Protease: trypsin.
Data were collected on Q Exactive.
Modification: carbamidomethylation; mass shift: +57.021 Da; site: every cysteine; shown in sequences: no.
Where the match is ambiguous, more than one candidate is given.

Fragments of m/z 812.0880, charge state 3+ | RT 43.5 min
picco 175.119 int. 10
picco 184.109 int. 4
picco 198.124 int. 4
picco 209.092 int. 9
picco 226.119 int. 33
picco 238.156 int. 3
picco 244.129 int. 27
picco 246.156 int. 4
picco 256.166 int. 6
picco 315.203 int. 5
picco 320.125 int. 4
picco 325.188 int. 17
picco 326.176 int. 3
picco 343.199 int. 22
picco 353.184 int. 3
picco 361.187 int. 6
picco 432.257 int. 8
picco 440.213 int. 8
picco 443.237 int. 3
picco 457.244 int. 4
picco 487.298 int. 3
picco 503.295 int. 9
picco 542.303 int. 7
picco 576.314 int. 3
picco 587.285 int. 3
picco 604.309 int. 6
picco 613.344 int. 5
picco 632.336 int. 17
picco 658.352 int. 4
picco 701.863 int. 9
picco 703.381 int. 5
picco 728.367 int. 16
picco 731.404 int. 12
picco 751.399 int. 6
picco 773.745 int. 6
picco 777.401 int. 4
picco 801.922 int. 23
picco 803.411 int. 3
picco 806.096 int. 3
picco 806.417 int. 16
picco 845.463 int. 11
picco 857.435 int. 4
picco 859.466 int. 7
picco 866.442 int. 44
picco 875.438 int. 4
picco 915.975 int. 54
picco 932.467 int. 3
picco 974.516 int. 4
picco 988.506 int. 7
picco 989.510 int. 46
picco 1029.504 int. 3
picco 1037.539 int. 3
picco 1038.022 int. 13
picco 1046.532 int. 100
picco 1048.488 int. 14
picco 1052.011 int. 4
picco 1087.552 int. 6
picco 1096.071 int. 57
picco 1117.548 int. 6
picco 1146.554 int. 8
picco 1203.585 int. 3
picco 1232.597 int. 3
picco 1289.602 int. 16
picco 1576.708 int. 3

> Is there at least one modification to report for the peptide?
Nope.

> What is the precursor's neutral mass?
Subtract 1.00728 from the m/z and multiply the result by 3: 2433.242 Da.

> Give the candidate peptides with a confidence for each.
{"DKVNFVETVSANREPFIQQGR": "99%"}

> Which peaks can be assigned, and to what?
175.119 y1
226.119 b2-H2O
244.129 b2
315.203 a3
325.188 b3-H2O
343.199 b3
361.187 int. VNF
440.213 b4-NH3
457.244 b4
576.314 a5
587.285 b5-NH3
604.309 b5
658.352 y11(2+)
701.863 y12(2+)
703.381 b6
751.399 y13(2+)
773.745 y20(3+)
801.922 y14(2+)
806.417 precursor-NH3(3+)
845.463 y7
857.435 y15-H2O(2+)
866.442 y15(2+)
915.975 y16(2+)
989.510 y17(2+)
1046.532 y18(2+)
1087.552 y19-NH3(2+)
1096.071 y19(2+)